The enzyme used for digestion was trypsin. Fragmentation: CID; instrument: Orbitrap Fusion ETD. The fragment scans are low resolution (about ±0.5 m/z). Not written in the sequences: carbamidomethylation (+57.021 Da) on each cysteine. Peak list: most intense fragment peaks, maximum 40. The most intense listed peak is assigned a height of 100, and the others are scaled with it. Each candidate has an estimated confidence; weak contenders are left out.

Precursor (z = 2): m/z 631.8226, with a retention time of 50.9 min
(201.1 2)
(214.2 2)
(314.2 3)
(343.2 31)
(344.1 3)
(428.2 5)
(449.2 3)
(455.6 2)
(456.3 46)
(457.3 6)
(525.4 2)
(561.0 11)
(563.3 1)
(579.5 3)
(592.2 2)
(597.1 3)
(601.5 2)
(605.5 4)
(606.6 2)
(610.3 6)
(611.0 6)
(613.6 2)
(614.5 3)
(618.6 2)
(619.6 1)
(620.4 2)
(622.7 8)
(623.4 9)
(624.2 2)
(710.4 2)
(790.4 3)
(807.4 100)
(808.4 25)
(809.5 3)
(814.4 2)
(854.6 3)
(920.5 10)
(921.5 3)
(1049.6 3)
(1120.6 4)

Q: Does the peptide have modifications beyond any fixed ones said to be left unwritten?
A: Yes. Mods: carbamylation on the N-terminus.

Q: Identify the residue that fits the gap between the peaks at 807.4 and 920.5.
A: The gap amounts to 113.1; the matching residue is leucine or isoleucine (L/I) at residue mass 113.1.

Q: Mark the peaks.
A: {"214.2": "b2", "343.2": "b3", "428.2": "a4", "449.2": "y4", "456.3": "b4", "457.3": "b4 isotope", "561.0": "y10 2+", "563.3": "y5", "622.7": "p-H2O 2+", "710.4": "y6", "790.4": "y7-NH3", "807.4": "y7", "808.4": "y7 isotope", "814.4": "b7", "920.5": "y8", "921.5": "y8 isotope", "1049.6": "y9", "1120.6": "y10"}

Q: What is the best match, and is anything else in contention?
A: {"[+43.0058]-VAEIPFNSTNK": "probable"}

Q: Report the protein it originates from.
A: Sodium/potassium-transporting ATPase subunit alpha-2 (Atp1a2, Q6PIE5), residues 475 to 485; it is shared, with other genes numbering 3.

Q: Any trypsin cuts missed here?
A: No, none.

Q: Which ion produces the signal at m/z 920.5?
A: The peak at m/z 920.5 is the ion y8, which here means the last 8 residues (IPFNSTNK), charge 1+.

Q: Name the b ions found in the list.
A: b2, b3, b4 and b7.